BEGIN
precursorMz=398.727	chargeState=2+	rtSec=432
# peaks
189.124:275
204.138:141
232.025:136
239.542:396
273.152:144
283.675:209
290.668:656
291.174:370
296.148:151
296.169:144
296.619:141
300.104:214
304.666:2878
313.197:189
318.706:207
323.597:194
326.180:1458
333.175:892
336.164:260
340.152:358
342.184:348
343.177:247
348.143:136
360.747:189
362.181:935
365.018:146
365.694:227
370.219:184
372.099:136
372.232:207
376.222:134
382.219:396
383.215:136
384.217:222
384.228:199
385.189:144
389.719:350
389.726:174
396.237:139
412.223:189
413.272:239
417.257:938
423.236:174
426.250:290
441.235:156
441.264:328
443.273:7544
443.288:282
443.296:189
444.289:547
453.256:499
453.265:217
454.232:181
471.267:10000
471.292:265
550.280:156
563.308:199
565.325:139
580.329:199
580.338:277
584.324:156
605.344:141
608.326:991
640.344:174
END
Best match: RVNTHGI (tentative); alternatively RGVSAHGL (speculative)
More than one peptide fits the precursor and some of the fragments.
Labelled peaks for the first candidate:
ion	m/z
y2	189.124
y3	326.180
y6	640.344
b3	370.219
b4	471.267
b5	608.326
b5^2	304.666
b6^2	333.175
b4-H2O	453.256
b5-NH3^2	296.148
a4	443.273
a5	580.329
precursor-H2O^2	389.719

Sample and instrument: Species of origin: Mus musculus. Sample conditions: material: plasma; extract: endogenous peptide extract. Digestion: none; peptides measured without protease treatment. Instrument = timsTOF HT.